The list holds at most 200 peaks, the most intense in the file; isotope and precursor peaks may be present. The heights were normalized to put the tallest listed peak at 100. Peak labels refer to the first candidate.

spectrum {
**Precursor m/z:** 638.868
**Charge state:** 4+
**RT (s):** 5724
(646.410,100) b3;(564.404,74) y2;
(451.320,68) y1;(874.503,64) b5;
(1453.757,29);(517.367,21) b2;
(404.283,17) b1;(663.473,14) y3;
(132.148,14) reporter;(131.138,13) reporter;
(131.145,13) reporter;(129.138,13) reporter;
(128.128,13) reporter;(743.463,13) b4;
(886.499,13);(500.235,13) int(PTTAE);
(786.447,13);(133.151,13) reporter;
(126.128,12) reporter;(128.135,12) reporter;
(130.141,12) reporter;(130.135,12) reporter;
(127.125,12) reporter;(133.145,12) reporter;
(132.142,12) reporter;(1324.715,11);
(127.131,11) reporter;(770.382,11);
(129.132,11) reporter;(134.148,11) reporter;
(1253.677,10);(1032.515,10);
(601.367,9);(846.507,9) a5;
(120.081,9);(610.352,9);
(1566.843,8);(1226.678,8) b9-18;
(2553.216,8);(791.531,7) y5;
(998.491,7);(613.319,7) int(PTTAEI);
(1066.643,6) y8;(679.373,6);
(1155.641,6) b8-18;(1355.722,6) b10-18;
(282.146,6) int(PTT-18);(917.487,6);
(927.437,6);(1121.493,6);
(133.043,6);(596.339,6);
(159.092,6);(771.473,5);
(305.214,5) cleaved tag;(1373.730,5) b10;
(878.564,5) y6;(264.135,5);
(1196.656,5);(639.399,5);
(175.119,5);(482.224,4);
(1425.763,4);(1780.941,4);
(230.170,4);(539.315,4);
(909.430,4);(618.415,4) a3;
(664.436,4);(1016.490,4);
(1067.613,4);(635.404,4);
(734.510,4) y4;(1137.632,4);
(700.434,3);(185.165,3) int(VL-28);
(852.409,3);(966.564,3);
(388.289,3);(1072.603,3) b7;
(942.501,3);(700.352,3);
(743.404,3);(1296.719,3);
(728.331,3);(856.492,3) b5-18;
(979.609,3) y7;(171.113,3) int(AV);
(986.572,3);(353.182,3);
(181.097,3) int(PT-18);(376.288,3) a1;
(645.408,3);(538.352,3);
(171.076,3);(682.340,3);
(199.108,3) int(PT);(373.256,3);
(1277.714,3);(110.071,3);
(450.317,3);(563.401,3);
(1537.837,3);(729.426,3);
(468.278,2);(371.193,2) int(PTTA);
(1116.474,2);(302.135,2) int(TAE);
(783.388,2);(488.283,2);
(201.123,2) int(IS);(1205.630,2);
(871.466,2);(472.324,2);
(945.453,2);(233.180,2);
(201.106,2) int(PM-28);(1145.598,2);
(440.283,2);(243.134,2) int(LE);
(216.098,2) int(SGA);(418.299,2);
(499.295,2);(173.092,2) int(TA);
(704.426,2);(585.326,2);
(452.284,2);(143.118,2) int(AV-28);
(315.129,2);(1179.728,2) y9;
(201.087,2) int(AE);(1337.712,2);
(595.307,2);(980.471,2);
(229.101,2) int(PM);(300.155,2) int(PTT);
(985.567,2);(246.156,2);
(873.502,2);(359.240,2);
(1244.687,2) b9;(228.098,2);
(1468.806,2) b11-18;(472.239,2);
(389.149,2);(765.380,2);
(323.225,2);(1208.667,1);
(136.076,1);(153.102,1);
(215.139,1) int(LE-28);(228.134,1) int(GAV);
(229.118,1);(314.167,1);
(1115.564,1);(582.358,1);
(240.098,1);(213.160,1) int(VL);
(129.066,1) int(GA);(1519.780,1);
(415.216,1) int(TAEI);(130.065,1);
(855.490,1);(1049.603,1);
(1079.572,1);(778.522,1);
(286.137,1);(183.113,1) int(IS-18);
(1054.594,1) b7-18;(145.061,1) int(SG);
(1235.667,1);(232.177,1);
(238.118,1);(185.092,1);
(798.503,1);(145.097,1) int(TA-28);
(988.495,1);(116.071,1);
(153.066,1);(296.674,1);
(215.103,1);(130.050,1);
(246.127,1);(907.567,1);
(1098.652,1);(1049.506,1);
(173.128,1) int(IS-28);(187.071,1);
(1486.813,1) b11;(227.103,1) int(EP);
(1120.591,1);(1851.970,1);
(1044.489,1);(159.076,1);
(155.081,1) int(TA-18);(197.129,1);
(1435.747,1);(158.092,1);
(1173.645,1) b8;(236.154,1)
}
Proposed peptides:
1. [+304.2071]-VLEPMPTTAEISTSGAVLK[+304.2071]: 99%
Mods: a TMTpro tag on the N-terminus and a TMTpro tag on K19
Monoisotopic mass: 2551.4428 Da
Matched intensity: 63%
Bonds covered: 17 of 18
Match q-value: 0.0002
Precursor neutral mass: 2551.443 Da
Order not fixed by the main ion series: P6-T7

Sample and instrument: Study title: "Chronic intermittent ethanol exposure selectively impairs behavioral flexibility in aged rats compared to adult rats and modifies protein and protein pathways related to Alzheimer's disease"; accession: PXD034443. The sample derives from Rattus norvegicus. Peptides were produced with trypsin as the protease. The data come from Q Exactive HF.